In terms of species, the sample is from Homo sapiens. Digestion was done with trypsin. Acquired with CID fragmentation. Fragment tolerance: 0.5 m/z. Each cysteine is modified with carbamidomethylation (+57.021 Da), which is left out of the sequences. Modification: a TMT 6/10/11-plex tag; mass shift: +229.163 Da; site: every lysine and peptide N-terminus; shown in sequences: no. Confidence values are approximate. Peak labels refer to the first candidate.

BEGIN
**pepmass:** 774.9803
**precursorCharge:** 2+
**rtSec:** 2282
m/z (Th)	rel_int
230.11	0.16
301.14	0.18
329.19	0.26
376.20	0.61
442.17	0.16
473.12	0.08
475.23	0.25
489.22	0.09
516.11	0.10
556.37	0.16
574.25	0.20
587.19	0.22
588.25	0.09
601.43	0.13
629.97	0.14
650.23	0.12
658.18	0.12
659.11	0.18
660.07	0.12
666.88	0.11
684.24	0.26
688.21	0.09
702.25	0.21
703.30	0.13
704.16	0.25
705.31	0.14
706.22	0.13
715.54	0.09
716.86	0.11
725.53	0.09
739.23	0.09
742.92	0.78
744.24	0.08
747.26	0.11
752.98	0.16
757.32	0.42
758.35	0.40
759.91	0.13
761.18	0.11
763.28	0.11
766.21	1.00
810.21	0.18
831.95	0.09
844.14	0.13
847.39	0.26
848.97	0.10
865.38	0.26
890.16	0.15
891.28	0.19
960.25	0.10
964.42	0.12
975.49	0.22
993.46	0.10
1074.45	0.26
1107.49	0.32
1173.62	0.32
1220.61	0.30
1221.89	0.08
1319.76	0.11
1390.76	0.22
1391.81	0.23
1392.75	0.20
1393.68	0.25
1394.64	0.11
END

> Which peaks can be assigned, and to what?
{"376.20": "y1 +K", "475.23": "y2 +V", "574.25": "y3 +V", "702.25": "y4 +Q", "865.38": "y5 +Y", "993.46": "y6 +Q", "1107.49": "y7 +N", "1220.61": "y8 +I", "329.19": "b1 +V", "442.17": "b2 +I", "684.24": "b4 +NQ", "847.39": "b5 +Y", "975.49": "b6 +Q", "1074.45": "b7 +V", "1173.62": "b8 +V", "301.14": "a1", "556.37": "b3 or y3-H2O", "766.21": "precursor-H2O++", "703.30": "y4 isotope"}

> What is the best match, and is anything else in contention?
- VINQYQVVK [99%]

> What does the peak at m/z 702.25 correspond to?
Peak m/z 702.25 -> y4: the last 4 residues (QVVK), charge 1+.

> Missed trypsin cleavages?
No.

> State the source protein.
Ubiquitin carboxyl-terminal hydrolase 10 (USP10, Q14694), residues 772 to 780.

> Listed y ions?
y1, y2, y3, y4, y5, y6, y7 and y8.